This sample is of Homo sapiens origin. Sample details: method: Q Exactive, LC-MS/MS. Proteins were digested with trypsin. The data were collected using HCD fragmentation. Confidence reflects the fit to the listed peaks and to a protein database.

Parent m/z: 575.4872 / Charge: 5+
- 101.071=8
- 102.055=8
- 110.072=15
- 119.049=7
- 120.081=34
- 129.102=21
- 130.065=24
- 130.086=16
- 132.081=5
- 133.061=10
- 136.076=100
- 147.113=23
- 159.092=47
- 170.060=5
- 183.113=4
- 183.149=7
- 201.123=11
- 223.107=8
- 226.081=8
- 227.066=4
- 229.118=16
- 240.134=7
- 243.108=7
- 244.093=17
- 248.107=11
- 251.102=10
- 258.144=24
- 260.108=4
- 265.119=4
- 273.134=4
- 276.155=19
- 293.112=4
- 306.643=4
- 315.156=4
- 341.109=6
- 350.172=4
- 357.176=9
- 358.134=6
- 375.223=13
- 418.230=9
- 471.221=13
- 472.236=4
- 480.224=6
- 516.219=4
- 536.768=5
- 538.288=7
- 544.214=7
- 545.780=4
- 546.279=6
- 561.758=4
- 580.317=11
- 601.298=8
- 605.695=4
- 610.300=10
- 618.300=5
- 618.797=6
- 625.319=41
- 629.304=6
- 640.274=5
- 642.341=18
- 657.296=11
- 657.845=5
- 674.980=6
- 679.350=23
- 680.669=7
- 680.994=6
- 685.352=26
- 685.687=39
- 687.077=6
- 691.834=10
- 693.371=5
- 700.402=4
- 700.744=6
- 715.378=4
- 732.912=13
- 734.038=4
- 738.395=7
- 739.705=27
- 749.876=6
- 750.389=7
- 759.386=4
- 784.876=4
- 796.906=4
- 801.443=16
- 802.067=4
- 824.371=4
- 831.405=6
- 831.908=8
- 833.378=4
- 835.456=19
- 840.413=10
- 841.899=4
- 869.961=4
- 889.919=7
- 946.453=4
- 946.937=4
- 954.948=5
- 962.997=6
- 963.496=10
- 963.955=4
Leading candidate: IDQNWYEGEHHGRVGIFPISYVEK
Estimated probability: 99%
Runners-up: -
Modified residues: none
Molecular formula: C132H189N35O38
Theoretical neutral mass: 2872.3933 Da
Mass error: +2.2 ppm
Cleavages seen: 17 of 23
Protein match: Sorbin and SH3 domain-containing protein 2 (SORBS2, O94875)
Protein positions: 896-919
Measured neutral mass: 2872.400 Da
Residues the ladder does not order: I1-D2, G8-E9, G12-I16
Annotated peaks: Imm-Q (101.071), Imm-E (102.055), Imm-H (110.072), Imm-F (120.081), y1-H2O (129.102), y1-NH3 (130.086), Imm-Y (136.076), y1 (147.113), Imm-W (159.092), a2 (201.123), internal-SY-CO (223.107), b2 (229.118), internal-QN (243.108), internal-DQ (244.093), internal-SY (251.102), y2-H2O (258.144), internal-YE-CO (265.119), y2 (276.155), internal-YE (293.112), internal-SYV (350.172), b3 (357.176), internal-DQN (358.134), y3 (375.223), y7++ (418.230), b4 (471.221), y4 (538.288), internal-DQNW (544.214), y15+++ (580.317), y5 (625.319), a5 (629.304), b5-NH3 (640.274), y17+++ (642.341), b5 (657.296), y18+++ (685.352), y18+++ isotope (685.687), y13++ (732.912), y6 (738.395), y19+++ (739.705), y14++ (801.443), y7 (835.456), y15++ (869.961), b16++ (946.453), y17++ (962.997), y17++ isotope (963.496)